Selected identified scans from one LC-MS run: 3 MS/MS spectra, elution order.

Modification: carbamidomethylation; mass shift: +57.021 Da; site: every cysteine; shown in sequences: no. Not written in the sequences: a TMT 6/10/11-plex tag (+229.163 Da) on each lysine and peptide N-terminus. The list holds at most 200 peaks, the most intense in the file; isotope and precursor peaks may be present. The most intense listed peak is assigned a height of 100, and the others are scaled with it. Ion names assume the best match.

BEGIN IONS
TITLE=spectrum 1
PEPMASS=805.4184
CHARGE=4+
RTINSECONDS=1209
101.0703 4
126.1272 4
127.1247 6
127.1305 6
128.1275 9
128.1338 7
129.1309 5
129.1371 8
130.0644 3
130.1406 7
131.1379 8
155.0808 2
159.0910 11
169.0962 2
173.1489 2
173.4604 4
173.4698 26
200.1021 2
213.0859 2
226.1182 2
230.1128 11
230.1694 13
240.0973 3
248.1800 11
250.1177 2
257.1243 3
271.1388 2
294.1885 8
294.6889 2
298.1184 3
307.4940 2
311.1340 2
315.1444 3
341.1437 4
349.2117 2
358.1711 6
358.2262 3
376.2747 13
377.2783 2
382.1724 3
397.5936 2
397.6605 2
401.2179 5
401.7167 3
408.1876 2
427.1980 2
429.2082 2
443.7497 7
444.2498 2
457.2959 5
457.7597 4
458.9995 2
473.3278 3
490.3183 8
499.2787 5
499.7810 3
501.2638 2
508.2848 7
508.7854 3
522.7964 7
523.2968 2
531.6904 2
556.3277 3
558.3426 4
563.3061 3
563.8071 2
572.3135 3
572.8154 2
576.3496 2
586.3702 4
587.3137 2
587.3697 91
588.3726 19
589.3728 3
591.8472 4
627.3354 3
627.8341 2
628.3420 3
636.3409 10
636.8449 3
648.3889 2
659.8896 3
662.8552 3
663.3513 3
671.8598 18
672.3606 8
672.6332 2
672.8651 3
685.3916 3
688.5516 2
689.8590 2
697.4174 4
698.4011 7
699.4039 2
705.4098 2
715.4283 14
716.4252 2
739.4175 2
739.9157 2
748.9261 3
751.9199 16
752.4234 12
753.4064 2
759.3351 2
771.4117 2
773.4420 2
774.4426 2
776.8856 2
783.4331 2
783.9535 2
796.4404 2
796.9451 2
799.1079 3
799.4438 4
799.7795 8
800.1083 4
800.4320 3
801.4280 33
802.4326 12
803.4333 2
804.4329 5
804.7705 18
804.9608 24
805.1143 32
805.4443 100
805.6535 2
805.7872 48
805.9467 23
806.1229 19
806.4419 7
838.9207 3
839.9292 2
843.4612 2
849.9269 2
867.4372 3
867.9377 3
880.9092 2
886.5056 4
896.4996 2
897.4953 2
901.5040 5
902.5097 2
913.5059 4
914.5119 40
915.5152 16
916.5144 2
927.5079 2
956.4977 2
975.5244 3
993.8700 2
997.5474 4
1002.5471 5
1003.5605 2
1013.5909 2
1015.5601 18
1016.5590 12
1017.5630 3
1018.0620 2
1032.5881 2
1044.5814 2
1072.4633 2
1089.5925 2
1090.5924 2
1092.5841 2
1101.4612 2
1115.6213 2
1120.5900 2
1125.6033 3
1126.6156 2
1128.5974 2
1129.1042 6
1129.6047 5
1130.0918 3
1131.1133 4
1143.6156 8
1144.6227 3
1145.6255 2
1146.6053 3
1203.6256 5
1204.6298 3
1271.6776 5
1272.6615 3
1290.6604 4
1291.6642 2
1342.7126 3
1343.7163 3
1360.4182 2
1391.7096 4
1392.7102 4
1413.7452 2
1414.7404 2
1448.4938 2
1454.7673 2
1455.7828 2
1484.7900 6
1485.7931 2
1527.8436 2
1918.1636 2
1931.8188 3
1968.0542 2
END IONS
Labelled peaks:
mz,ion
376.2747,y1
490.3183,y2
587.3697,y3
294.1885,y3++
715.4283,y4
901.5040,y5
1002.5471,y6
1089.5925,y7
1146.6053,y8
1203.6256,y9
1290.6604,y10
1391.7096,y11
838.9207,y14++
867.4372,y15++
358.2262,b1
457.2959,b2
558.3426,b3
801.4280,b5
914.5119,b6
1015.5601,b7
1143.6156,b8
1271.6776,b9
1342.7126,b10
1413.7452,b11
1484.7900,b12
697.4174,y4-H2O
698.4011,y4-NH3
1128.5974,y8-H2O
1272.6615,y10-H2O
896.4996,b6-H2O
997.5474,b7-H2O
1125.6033,b8-H2O
1115.6213,a8
155.0808,internal GP
200.1021,internal QA
226.1182,internal QP
230.1128,internal TQ
257.1243,internal QQ
271.1388,internal QAA
315.1444,internal WQ
358.1711,internal TQQ
429.2082,internal TQQA
101.0703,imm Q
159.0910,imm W
230.1694,cleaved tag
126.1272,reporter ion
127.1247,reporter ion
127.1305,reporter ion
128.1275,reporter ion
128.1338,reporter ion
129.1309,reporter ion
129.1371,reporter ion
130.1406,reporter ion
131.1379,reporter ion
294.6889,y3++ M+1
377.2783,y1 M+1
588.3726,y3 M+1
589.3728,y3 M+2
699.4039,y4-NH3 M+1
716.4252,y4 M+1
802.4326,b5 M+1
803.4333,b5 M+2
867.9377,y15++ M+1
897.4953,b6-H2O M+1
902.5097,y5 M+1
915.5152,b6 M+1
916.5144,b6 M+2
1016.5590,b7 M+1
1017.5630,b7 M+2
1090.5924,y7 M+1
1126.6156,b8-H2O M+1
1129.6047,y8-H2O M+1
1144.6227,b8 M+1
1145.6255,b8 M+2
1204.6298,y9 M+1
1291.6642,y10 M+1
1343.7163,b10 M+1
1392.7102,y11 M+1
1414.7404,b11 M+1
1485.7931,b12 M+1
Leading candidate: QVTNEITQQAAAGPSTTSGGSTWQPNK selected as M+1 (99%)

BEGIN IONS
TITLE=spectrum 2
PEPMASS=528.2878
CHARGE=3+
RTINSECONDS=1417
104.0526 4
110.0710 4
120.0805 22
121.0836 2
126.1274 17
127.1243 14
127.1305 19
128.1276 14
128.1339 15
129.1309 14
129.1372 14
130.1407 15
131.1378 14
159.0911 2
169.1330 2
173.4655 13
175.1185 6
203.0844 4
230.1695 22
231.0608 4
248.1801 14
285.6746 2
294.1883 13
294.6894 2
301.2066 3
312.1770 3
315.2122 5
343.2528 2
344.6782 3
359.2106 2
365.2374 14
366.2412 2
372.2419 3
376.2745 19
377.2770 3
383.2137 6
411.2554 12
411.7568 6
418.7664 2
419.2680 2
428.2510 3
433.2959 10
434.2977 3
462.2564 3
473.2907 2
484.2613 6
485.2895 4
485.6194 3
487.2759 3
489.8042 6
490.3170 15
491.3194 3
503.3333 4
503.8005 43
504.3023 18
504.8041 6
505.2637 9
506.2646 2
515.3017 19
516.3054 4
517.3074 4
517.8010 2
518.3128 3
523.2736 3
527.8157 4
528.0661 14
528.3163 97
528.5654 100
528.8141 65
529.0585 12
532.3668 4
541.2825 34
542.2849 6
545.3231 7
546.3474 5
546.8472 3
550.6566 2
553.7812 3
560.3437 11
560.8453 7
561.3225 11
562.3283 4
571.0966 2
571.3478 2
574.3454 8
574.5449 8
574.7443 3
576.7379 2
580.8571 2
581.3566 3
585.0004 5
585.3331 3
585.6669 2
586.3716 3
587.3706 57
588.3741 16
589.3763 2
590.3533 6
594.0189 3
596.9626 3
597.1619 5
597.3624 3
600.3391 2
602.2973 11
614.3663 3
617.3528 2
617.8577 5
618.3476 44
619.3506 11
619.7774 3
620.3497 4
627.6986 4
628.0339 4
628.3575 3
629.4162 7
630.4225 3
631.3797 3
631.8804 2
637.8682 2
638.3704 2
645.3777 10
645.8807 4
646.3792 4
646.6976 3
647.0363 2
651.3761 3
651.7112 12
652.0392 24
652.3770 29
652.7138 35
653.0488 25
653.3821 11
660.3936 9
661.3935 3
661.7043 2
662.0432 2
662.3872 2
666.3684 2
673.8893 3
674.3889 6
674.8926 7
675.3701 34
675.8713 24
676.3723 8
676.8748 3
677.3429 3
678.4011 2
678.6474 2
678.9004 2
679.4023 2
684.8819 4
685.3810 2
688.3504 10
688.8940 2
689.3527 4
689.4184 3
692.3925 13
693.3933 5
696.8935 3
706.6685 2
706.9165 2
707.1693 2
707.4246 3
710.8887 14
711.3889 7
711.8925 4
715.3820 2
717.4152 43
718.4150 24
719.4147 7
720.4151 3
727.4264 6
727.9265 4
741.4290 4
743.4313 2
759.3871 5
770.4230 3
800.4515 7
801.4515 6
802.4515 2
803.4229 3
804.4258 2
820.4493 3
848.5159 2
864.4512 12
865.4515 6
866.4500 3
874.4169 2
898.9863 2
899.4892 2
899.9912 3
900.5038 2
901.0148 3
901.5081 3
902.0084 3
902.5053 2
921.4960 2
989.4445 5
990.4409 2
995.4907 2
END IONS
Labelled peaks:
mz,ion
376.2745,y1
490.3170,y2
587.3706,y3
294.1883,y3++
505.2637,b3
618.3476,b4
717.4152,b5
864.4512,b6
995.4907,b7
473.2907,y2-NH3
285.6746,y3-NH3++
801.4515,y5-CH4SO
600.3391,b4-H2O
800.4515,b6-CH4SO
590.3533,a4
689.4184,a5
104.0526,imm M
230.1695,cleaved tag
126.1274,reporter ion
127.1243,reporter ion
127.1305,reporter ion
128.1276,reporter ion
128.1339,reporter ion
129.1309,reporter ion
129.1372,reporter ion
130.1407,reporter ion
131.1378,reporter ion
294.6894,y3++ M+1
377.2770,y1 M+1
491.3194,y2 M+1
506.2646,b3 M+1
588.3741,y3 M+1
589.3763,y3 M+2
619.3506,b4 M+1
620.3497,b4 M+2
718.4150,b5 M+1
719.4147,b5 M+2
720.4151,b5 M+3
802.4515,y5-CH4SO M+1
865.4515,b6 M+1
866.4500,b6 M+2
Leading candidate: GMSLVM(+15.99)MPNK selected as M+1 (90%); else GMSLVMM(+15.99)PNK selected as M+1 (5%)

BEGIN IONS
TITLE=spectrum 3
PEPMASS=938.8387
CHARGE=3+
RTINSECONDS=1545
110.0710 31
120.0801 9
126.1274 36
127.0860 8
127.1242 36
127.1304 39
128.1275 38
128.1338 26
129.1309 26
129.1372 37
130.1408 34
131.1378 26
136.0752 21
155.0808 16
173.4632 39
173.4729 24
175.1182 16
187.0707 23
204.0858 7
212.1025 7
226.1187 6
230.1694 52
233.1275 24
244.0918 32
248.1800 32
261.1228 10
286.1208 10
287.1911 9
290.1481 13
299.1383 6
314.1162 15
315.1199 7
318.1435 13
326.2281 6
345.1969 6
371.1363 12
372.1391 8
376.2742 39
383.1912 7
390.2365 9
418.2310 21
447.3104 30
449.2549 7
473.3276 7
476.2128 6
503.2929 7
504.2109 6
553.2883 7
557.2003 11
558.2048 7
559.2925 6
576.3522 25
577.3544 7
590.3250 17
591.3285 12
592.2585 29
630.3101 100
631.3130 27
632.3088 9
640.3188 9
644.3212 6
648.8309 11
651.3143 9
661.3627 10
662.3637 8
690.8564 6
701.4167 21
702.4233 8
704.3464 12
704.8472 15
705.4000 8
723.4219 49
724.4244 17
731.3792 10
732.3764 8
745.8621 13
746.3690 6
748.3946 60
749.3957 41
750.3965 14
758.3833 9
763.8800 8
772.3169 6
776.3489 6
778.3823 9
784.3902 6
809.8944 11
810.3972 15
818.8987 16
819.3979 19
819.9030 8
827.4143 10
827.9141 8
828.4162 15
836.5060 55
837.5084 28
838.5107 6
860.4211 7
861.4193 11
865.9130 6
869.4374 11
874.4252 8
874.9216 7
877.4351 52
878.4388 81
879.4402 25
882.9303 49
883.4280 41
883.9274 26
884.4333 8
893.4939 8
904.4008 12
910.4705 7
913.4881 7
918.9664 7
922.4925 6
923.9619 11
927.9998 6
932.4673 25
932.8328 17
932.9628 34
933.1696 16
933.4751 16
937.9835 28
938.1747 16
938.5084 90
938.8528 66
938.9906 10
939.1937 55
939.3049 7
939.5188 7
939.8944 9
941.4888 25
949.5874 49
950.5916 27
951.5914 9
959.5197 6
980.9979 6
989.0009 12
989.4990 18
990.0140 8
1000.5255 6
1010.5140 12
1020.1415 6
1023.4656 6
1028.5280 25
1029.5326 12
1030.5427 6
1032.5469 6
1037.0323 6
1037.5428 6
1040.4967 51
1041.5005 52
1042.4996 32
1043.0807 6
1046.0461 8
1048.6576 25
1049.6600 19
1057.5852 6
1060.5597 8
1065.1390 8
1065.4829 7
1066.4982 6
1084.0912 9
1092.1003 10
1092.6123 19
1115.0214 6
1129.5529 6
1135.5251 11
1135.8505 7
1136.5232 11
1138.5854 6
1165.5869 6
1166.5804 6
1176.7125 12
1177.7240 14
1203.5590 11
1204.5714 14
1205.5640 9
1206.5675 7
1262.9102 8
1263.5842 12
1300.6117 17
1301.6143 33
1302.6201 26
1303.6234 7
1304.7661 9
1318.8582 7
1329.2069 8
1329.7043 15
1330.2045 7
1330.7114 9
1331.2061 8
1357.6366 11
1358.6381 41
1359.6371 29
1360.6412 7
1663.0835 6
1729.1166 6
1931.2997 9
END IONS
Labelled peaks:
mz,ion
376.2742,y1
447.3104,y2
576.3522,y3
723.4219,y4
836.5060,y5
949.5874,y6
1048.6576,y7
1176.7125,y8
1304.7661,y9
1092.1003,y18++
287.1911,b1
418.2310,b2
630.3101,b4
828.4162,b6
941.4888,b7
1028.5280,b8
1165.5869,b9
640.3188,b11++
704.3464,b12++
818.8987,b14++
882.9303,b15++
932.4673,b16++
989.0009,b17++
927.9998,y15-NH3++
810.3972,b6-H2O
1010.5140,b8-H2O
745.8621,b13-H2O++
809.8944,b14-H2O++
874.4252,b15-NH3++
923.9619,b16-NH3++
1037.0323,b18-NH3++
390.2365,a2
1000.5255,a8
938.1747,p+++
110.0710,imm H
120.0801,imm F
230.1694,cleaved tag
126.1274,reporter ion
127.1242,reporter ion
127.1304,reporter ion
128.1275,reporter ion
128.1338,reporter ion
129.1309,reporter ion
129.1372,reporter ion
130.1408,reporter ion
131.1378,reporter ion
577.3544,y3 M+1
631.3130,b4 M+1
704.8472,b12++ M+1
724.4244,y4 M+1
746.3690,b13-H2O++ M+1
819.3979,b14++ M+1
819.9030,b14++ M+2
837.5084,y5 M+1
838.5107,y5 M+2
874.9216,b15-NH3++ M+1
883.4280,b15++ M+1
883.9274,b15++ M+2
884.4333,b15++ M+3
932.9628,b16++ M+1
938.5084,p+++ M+1
950.5916,y6 M+1
951.5914,y6 M+2
989.4990,b17++ M+1
1029.5326,b8 M+1
1030.5427,b8 M+2
1037.5428,b18-NH3++ M+1
1049.6600,y7 M+1
1166.5804,b9 M+1
1177.7240,y8 M+1
Leading candidate: GMPDPTLSHGGQTQQVILFEAK selected as M+2 (99%)

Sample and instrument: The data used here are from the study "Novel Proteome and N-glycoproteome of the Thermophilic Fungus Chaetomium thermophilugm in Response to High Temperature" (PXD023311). Species sampled: Thermochaetoides thermophila. Sample conditions: strain: CGMCC 3.17990; material: mycelium; medium: CCM medium; time: 3 days growth; temperature: 30, 50 and 55 °C mixed in one TMT set; fraction: 7. Proteolysis: trypsin. Which instrument and fragmentation? Q Exactive Plus and HCD.